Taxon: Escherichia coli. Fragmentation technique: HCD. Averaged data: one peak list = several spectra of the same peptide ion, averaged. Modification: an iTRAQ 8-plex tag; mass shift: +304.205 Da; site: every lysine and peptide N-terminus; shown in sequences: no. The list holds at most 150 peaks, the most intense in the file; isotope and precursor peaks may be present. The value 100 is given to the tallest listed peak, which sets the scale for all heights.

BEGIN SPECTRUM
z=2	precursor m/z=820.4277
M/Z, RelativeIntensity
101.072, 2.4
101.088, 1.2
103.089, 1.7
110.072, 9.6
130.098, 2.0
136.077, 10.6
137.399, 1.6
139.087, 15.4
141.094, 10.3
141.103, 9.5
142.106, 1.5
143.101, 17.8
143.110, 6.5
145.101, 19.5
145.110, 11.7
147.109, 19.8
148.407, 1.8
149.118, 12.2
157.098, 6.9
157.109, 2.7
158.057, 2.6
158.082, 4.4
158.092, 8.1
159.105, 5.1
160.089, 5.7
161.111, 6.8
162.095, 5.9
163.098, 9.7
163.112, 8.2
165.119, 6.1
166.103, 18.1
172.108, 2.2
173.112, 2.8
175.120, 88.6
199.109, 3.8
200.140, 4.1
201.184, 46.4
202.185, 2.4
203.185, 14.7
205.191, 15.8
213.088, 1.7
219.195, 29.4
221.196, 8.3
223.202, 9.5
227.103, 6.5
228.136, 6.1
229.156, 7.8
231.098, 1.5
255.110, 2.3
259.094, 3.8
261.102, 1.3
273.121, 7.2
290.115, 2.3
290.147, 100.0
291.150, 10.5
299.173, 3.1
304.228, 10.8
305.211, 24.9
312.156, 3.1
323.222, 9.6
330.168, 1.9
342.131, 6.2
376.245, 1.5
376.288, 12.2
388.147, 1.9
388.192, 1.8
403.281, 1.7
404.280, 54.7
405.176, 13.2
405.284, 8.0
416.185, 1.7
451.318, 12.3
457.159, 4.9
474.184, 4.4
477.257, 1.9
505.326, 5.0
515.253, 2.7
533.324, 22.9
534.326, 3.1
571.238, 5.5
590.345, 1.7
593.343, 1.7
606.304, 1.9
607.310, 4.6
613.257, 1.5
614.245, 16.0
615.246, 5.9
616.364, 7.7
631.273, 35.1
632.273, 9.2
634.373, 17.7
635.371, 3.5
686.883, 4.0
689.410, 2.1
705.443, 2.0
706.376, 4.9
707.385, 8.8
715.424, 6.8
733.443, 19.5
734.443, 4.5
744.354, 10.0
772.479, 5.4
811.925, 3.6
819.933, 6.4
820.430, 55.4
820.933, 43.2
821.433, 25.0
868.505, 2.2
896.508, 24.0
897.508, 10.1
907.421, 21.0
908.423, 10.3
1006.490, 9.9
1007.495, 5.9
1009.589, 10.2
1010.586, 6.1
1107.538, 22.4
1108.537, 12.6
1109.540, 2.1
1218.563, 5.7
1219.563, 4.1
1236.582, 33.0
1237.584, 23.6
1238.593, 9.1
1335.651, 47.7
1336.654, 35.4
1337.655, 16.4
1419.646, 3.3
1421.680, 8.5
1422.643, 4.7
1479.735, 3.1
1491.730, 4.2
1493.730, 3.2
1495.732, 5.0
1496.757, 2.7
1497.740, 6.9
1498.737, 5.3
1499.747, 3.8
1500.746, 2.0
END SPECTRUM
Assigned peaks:
y1 175.120
y2 290.147
y3 405.176
y5 631.273
y6 744.354
y7 907.421
y8 1006.490
y9 1107.538
y10 1236.582
b1 404.280
b2 533.324
b3 634.373
b4 733.443
b5 896.508
b6 1009.589
y1-H2O 157.109
y1-NH3 158.092
y2-NH3 273.121
y3-NH3 388.147
y5-H2O 613.257
y5-NH3 614.245
y10-H2O 1218.563
b3-H2O 616.364
a1 376.288
a2 505.326
a4 705.443
a5 868.505
prec-NH3^2 811.925
prec^2 820.430
internal PE-CO 199.109
internal ET-H2O 213.088
internal PE 227.103
internal ET 231.098
internal ETV-H2O 312.156
internal ETV 330.168
internal PED 342.131
internal PEDD 457.159
imm(Y) 136.077
intact tag 305.211
y2 13C 291.150
b1 13C 405.284
b2 13C 534.326
y5-NH3 13C 615.246
y5 13C 632.273
b3 13C 635.371
b4 13C 734.443
prec^2 13C 820.933
prec^2 13C2 821.433
b5 13C 897.508
y7 13C 908.423
y8 13C 1007.495
b6 13C 1010.586
y9 13C 1108.537
y9 13C2 1109.540
y10-H2O 13C 1219.563
y10 13C 1237.584
y10 13C2 1238.593
Call: VETVYIPEDDR
Confidence: almost certain, 99%
Modifications: only the fixed ones; Calculated monoisotopic mass: 1638.8408 Da; Matched intensity: 58%; Backbone bonds with an ion: 9 of 10; Protein: Dual-specificity RNA methyltransferase RlmN (rlmN, P36979); Protein's organism: Escherichia coli; Residues the ladder does not order: P7-E8